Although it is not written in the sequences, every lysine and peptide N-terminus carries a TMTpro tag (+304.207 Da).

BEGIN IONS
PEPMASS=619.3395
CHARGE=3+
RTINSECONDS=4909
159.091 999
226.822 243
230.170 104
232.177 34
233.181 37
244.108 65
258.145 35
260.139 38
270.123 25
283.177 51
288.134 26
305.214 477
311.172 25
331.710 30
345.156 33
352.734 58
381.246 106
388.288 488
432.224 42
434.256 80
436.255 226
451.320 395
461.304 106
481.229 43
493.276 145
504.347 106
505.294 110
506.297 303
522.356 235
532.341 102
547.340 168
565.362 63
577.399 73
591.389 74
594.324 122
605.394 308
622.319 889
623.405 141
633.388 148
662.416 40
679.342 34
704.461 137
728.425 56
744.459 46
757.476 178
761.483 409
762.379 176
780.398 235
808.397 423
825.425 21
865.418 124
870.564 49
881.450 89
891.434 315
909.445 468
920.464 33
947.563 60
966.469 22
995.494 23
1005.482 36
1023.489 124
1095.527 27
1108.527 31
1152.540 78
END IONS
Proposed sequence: MGEWTWGVT[-18.0106]AK
Conf.: 80%
Alternative assignments: anything else, probability 20%
Neutral mass: 1854.997 Da
Peak annotations: 159.091 is imm W; 244.108 is WG internal; 260.139 is WT-CO internal; 270.123 is WT-H2O internal; 288.134 is WT internal; 305.214 is intact tag; 311.172 is GVT[-18.0106]A internal; 345.156 is TWG internal; 352.734 is y4^2+; 381.246 is y5^2+; 436.255 is b1; 451.320 is y1; 493.276 is b2; 504.347 is y2-H2O; 522.356 is y2; 594.324 is a3; 605.394 is y3; 622.319 is b3; 704.461 is y4; 744.459 is y5-NH3; 761.483 is y5; 780.398 is a4; 808.397 is b4; 881.450 is a5; 891.434 is b5-H2O; 909.445 is b5; 947.563 is y6; 1095.527 is b6; 1152.540 is b7

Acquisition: The digesting enzyme was trypsin. Recorded on Orbitrap Fusion Lumos.